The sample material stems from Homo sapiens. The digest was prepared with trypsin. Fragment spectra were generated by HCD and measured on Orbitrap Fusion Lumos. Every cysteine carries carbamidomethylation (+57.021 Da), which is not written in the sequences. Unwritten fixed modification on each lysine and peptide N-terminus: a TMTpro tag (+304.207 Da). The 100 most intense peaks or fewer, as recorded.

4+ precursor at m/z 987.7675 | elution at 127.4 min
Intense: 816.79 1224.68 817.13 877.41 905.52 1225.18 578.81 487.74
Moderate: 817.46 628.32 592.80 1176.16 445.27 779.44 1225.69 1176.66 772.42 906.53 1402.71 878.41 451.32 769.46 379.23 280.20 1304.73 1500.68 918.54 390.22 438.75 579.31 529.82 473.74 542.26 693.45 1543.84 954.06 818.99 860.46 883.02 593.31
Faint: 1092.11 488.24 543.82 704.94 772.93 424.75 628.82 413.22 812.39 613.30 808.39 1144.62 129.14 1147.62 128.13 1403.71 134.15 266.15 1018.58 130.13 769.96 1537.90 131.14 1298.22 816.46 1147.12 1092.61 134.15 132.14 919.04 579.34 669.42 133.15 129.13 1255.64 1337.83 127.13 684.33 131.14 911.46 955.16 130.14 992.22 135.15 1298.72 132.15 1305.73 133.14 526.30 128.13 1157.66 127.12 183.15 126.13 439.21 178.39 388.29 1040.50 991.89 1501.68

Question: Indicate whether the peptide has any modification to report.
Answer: Yes, list phosphorylation on S2 and phosphorylation on S6.

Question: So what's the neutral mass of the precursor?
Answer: 3947.041 Da, where the mass equals 4 times (m/z − 1.00728).

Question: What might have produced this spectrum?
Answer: AS[Phospho]PPAS[Phospho]PPIAFPPAFEAAQVEAKPDELK (prob. 0.99)

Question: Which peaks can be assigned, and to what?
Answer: y17+++ at 816.79, y17++ at 1224.68, y17+++ M+1 at 817.13, b6-H3PO4 at 877.41, y5 at 905.52, y17++ M+1 at 1225.18, y17+++ M+2 at 817.46, y16++ at 1176.16, b2-H3PO4 at 445.27, y17++ M+2 at 1225.69, y16++ M+1 at 1176.66, y5 M+1 at 906.53, b11-H3PO4 at 1402.71, b6-H3PO4 M+1 at 878.41, y1 at 451.32, y8++ at 769.46, internal-PPIA at 379.23, b11 at 1500.68, y11++ at 918.54, internal-PPAFE at 542.26, y3 at 693.45, y12++ at 954.06, y9++ at 818.99, y10++ at 883.02, y14++ at 1092.11, y7++ at 704.94, internal-AFPP at 413.22, internal-PPAFEA at 613.30, b5 at 808.39, reporter ion at 129.14, reporter ion at 128.13, b11-H3PO4 M+1 at 1403.71, reporter ion at 134.15, internal-PPA at 266.15, y13++ at 1018.58, reporter ion at 130.13, y8++ M+1 at 769.96, y8 at 1537.90, reporter ion at 131.14, y18++ at 1298.22, y14++ M+1 at 1092.61, reporter ion at 134.15, reporter ion at 132.14, y11++ M+1 at 919.04, y6++ at 669.42, reporter ion at 133.15, reporter ion at 129.13, b10-H3PO4 at 1255.64, y6 at 1337.83, reporter ion at 127.13, reporter ion at 131.14, reporter ion at 130.14, y22+++ M+1 at 992.22, reporter ion at 135.15, y18++ M+1 at 1298.72, reporter ion at 132.15, reporter ion at 133.14, internal-PPIAF at 526.30, reporter ion at 128.13, reporter ion at 127.12, reporter ion at 126.13, y22+++ at 991.89, b11 M+1 at 1501.68

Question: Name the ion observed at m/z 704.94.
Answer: You are looking at y7++ at m/z 704.94, which corresponds to the last 7 residues (AKPDELK), charge 2+.

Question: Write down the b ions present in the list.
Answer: b5 and b11.